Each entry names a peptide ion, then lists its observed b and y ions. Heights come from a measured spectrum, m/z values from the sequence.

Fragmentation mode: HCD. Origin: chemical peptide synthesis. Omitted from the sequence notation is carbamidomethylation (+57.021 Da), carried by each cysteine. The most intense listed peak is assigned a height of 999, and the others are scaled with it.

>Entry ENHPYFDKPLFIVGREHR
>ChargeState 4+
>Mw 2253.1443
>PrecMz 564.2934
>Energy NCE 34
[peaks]
175.119,270 "y1"
244.093,30 "b2"
312.178,150 "y2"
377.209,30 "y6++"
381.152,160 "b3"
408.572,220 "y10+++"
433.751,70 "y7++"
441.220,30 "y3"
451.270,20 "y11+++"
507.286,460 "y8++"
553.284,30 "b14+++"
563.828,719 "y9++"
592.990,70 "y14+++"
612.354,999 "y10++"
625.341,230 "y15+++"
641.268,30 "b5"
648.332,30 "b16+++"
654.343,30 "y5"
676.401,140 "y11++"
694.835,30 "b11++"
733.915,110 "y12++"
753.411,20 "y6"
807.449,150 "y13++"
829.422,20 "b14++"
888.981,80 "y14++"
903.363,60 "b7"
937.507,40 "y15++"
1031.458,20 "b8"

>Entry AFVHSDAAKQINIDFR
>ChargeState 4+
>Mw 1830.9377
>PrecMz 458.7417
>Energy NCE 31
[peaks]
175.119,120 "y1"
219.113,100 "b2"
322.187,999 "y2"
389.216,50 "y6++"
437.214,340 "y3"
455.240,40 "b4"
505.595,190 "y13+++"
517.293,50 "y8++"
528.267,40 "b10++"
538.618,60 "y14+++"
550.298,190 "y4"
552.812,20 "y9++"
584.809,30 "b11++"
587.641,30 "y15+++"
588.330,60 "y10++"
641.831,30 "b12++"
645.844,50 "y11++"
657.299,60 "b6"
664.341,240 "y5"
689.360,190 "y12++"
728.336,90 "b7"
757.889,70 "y13++"
777.425,190 "y6"
799.373,70 "b8"
905.484,120 "y7"
927.468,30 "b9"

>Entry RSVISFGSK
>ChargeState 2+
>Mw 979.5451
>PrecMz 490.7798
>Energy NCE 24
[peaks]
147.113,639 "y1"
234.145,460 "y2"
291.166,460 "y3"
343.209,40 "b3"
369.213,70 "y7++"
374.211,70 "b7++"
417.727,30 "b8++"
438.235,270 "y4"
456.293,360 "b4"
525.267,260 "y5"
543.325,370 "b5"
638.351,40 "y6"
690.393,470 "b6"
737.419,40 "y7"
747.415,839 "b7"
824.451,170 "y8"
834.447,999 "b8"

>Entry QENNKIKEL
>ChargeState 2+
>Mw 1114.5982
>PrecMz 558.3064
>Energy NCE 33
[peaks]
132.102,258 "y1"
258.108,293 "b2"
261.145,190 "y2"
372.151,69 "b3"
372.734,52 "y6++"
389.239,999 "y3"
429.756,103 "y7++"
486.194,52 "b4"
492.759,551 "b8++"
494.277,52 "y8++"
502.324,276 "y4"
614.289,103 "b5"
630.419,224 "y5"
727.373,448 "b6"
744.461,190 "y6"
858.504,534 "y7"
984.511,52 "b8"
987.547,172 "y8"

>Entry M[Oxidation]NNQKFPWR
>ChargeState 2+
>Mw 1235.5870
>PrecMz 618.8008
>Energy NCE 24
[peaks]
175.119,150 "y1"
262.086,120 "b2"
361.198,50 "y2"
376.129,90 "b3"
458.251,999 "y3"
488.262,90 "y7++"
504.187,170 "b4"
545.283,60 "y8++"
605.319,639 "y4"
632.282,120 "b5"
733.414,190 "y5"
779.350,340 "b6"
861.473,90 "y6"
876.403,20 "b7"
975.516,100 "y7"
1062.483,50 "b8"
1089.559,30 "y8"

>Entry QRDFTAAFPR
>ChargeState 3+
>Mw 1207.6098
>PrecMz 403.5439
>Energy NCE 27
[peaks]
175.119,150 "y1"
210.124,70 "y3++"
245.642,30 "y4++"
272.172,509 "y2"
274.135,10 "b4++"
285.167,20 "b2"
324.659,60 "b5++"
360.177,20 "b6++"
400.194,130 "b3"
419.240,529 "y3"
490.277,999 "y4"
540.783,10 "y9++"
547.262,310 "b4"
561.314,709 "y5"
648.310,240 "b5"
662.362,50 "y6"
719.347,200 "b6"
790.384,100 "b7"

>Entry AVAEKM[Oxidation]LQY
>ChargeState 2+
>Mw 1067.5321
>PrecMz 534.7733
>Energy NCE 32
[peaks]
171.113,999 "b2"
182.081,789 "y1"
242.150,180 "b3"
310.140,90 "y2"
371.193,50 "b4"
444.236,20 "b8++"
449.721,20 "y7++"
499.287,80 "b5"
646.323,210 "b6"
698.354,190 "y5"
759.407,160 "b7"
827.397,130 "y6"
887.466,70 "b8"
898.434,579 "y7"

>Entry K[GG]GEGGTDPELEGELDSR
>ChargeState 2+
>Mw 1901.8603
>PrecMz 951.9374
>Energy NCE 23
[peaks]
175.119,20 "y1"
262.151,290 "y2"
300.167,50 "b2"
377.178,70 "y3"
429.209,190 "b3"
486.231,40 "b4"
490.262,90 "y4"
543.252,50 "b5"
619.305,20 "y5"
644.300,130 "b6"
676.326,250 "y6"
759.327,909 "b7"
802.358,20 "y15++"
805.369,170 "y7"
830.868,10 "y16++"
918.453,120 "y8"
985.422,90 "b9"
1047.495,10 "y9"
1098.506,130 "b10"
1144.548,999 "y10"
1227.549,170 "b11"
1259.575,130 "y11"
1284.570,20 "b12"
1360.623,60 "y12"
1413.613,60 "b13"
1417.644,60 "y13"
1474.666,130 "y14"
1526.697,40 "b14"
1603.708,40 "y15"
1641.724,120 "b15"
1660.730,30 "y16"
1728.756,10 "b16"

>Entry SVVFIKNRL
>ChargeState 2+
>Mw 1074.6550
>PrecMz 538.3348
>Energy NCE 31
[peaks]
132.102,70 "y1"
187.108,609 "b2"
286.176,390 "b3"
288.203,20 "y2"
322.216,60 "y5++"
395.750,420 "y6++"
402.246,150 "y3"
433.245,140 "b4"
445.285,999 "y7++"
472.787,60 "b8++"
494.819,50 "y8++"
530.341,470 "y4"
643.425,490 "y5"
790.493,729 "y6"
889.562,390 "y7"

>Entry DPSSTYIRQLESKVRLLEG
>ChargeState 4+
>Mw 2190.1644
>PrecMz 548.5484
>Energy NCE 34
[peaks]
205.082,155 "y2"
213.087,859 "b2"
300.119,267 "b3"
318.166,42 "y3"
387.151,28 "b4"
407.761,183 "y7++"
451.277,676 "y8++"
476.616,98 "y12+++"
514.310,253 "y13+++"
515.798,141 "y9++"
568.665,408 "y14+++"
572.340,42 "y10++"
587.351,408 "y5"
602.348,380 "y15+++"
631.358,464 "y16+++"
636.370,84 "y11++"
660.369,577 "y17+++"
686.420,999 "y6"
714.420,239 "y12++"
770.962,464 "y13++"
814.515,197 "y7"
852.494,661 "y14++"
901.547,478 "y8"
903.018,549 "y15++"
937.510,56 "b16++"
946.534,211 "y16++"
990.050,155 "y17++"
1030.589,155 "y9"

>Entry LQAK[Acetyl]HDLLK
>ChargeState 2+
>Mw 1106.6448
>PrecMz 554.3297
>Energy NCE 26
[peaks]
147.113,210 "y1"
242.150,430 "b2"
260.197,90 "y2"
313.187,80 "b3"
368.193,20 "b6++"
373.281,100 "y3"
424.735,30 "b7++"
433.758,140 "y7++"
483.293,40 "b4"
488.308,80 "y4"
497.788,310 "y8++"
620.352,40 "b5"
625.367,190 "y5"
735.378,110 "b6"
795.472,160 "y6"
848.462,190 "b7"
866.509,999 "y7"
961.547,240 "b8"
994.568,40 "y8"

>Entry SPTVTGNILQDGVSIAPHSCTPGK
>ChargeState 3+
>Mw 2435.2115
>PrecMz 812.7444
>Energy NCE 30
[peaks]
147.113,64 "y1"
185.092,192 "b2"
204.134,26 "y2"
286.140,179 "b3"
301.187,333 "y3"
385.208,128 "b4"
393.682,102 "y7++"
402.235,38 "y4"
442.208,256 "y8++"
477.727,38 "y9++"
486.256,115 "b5"
577.785,115 "y11++"
649.297,205 "y6"
655.830,26 "y13++"
657.320,90 "b7"
770.404,256 "b8"
777.372,77 "y15++"
786.356,141 "y7"
833.914,166 "y16++"
883.409,999 "y8"
890.457,26 "y17++"
947.478,38 "y18++"
954.446,512 "y9"
975.989,128 "y19++"
1011.547,77 "b10"
1026.513,205 "y20++"
1067.530,166 "y10"
1068.523,90 "b21++"
1076.047,38 "y21++"
1126.574,115 "b11"
1154.562,371 "y11"
1183.595,77 "b12"
1310.652,115 "y13"
1425.679,128 "y14"
1553.738,38 "y15"

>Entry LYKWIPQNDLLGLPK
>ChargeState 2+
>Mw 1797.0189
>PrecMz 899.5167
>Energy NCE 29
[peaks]
147.113,20 "y1"
244.166,200 "y2"
277.155,30 "b2"
405.250,110 "b3"
414.271,50 "y4"
527.355,30 "y5"
547.814,20 "y10++"
591.329,340 "b4"
640.439,30 "y6"
704.413,320 "b5"
755.466,10 "y7"
761.443,120 "y13++"
842.975,20 "y14++"
869.509,20 "y8"
997.568,10 "y9"
1094.620,999 "y10"
1207.704,160 "y11"
1393.784,150 "y12"
1441.784,20 "b12"
1521.879,20 "y13"
1554.868,40 "b13"

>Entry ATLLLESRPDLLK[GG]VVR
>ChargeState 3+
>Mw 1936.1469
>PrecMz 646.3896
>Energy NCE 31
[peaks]
173.092,80 "b2"
175.119,20 "y1"
286.176,70 "b3"
399.260,60 "b4"
527.324,10 "y8++"
605.375,20 "y9++"
615.394,30 "y4"
648.891,240 "y10++"
713.412,470 "y11++"
769.954,999 "y12++"
826.496,689 "y13++"
841.562,40 "y6"
883.038,330 "y14++"
884.520,20 "b8"
933.562,10 "y15++"
1053.641,40 "y8"